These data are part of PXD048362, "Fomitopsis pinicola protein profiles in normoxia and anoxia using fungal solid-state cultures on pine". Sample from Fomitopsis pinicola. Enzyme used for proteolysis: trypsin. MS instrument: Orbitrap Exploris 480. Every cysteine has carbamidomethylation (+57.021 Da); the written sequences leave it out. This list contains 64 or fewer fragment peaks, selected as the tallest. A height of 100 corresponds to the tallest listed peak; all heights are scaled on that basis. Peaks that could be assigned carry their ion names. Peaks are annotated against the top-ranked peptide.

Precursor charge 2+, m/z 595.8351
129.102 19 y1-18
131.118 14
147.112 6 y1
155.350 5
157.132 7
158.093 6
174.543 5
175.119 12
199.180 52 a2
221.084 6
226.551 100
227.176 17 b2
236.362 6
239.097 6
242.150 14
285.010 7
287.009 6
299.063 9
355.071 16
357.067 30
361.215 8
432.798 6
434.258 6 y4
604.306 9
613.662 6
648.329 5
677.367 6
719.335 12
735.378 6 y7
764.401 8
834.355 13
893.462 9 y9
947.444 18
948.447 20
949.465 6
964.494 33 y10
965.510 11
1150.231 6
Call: LIASASVDSTVK (good)
Formula: C51H91N13O19; Matched intensity: 28%; Backbone bonds with an ion: 5 of 11; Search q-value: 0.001; Precursor neutral mass: 1189.656 Da; Order not shown by the fragments: S4-A5, S6-D8, S9-V11
Another precursor seems to contribute: LQLDDQDSVR [z=2] - y1 (175.119), b2 (242.150), y5 (604.306), y6 (719.335), y7 (834.355), y8 (947.444)